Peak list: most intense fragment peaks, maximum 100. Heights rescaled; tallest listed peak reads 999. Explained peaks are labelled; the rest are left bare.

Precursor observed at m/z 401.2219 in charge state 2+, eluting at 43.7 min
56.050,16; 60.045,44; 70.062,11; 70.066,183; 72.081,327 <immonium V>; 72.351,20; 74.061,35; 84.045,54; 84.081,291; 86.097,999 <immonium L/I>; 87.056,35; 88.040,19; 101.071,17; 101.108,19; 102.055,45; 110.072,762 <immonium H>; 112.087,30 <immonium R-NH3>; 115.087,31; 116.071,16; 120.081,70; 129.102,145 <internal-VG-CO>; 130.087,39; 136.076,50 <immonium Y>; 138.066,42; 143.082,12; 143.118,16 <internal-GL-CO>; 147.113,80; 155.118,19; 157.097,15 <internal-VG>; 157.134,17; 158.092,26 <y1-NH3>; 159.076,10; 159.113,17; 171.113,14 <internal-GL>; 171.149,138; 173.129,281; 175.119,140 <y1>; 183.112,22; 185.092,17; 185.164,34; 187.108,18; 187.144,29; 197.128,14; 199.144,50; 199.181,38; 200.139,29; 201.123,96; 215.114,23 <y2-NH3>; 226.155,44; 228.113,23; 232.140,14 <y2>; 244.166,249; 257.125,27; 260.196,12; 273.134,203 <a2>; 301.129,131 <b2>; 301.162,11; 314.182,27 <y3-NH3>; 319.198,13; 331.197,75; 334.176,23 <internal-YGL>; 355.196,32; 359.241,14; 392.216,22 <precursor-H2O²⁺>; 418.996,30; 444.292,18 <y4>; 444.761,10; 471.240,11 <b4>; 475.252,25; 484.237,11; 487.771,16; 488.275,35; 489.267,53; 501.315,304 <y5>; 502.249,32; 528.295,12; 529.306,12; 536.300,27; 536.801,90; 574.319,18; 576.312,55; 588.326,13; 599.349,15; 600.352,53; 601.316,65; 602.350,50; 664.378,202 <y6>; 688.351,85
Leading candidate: HYGLVGR [95%]
Calculated mass: 800.4293 Da | Explained intensity: 53% | Bonds covered: 6 of 6 | Neutral mass: 800.429 Da | Residues the ladder does not order: none

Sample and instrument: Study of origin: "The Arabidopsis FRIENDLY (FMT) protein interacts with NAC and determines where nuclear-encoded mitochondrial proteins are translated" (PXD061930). Sample source (organism): Arabidopsis thaliana. The study asks which proteins are near the Arabidopsis FRIENDLY (FMT) protein during translation, using TurboID proximity labelling. Seedlings expressing Turbo-FMT or the Turbo-YFP control were labelled with biotin, with or without prior cycloheximide to block translation. Biotinylated proteins were purified and identified by LC-MS/MS. Sample details: material: seedlings; time: 8 days growth, 6 h biotin labelling; medium: liquid medium; extract: streptavidin-purified biotinylated proteins, on-bead trypsin digest. Peptides were produced with trypsin as the protease. The mass spectrometer used for acquisition was Q Exactive Plus.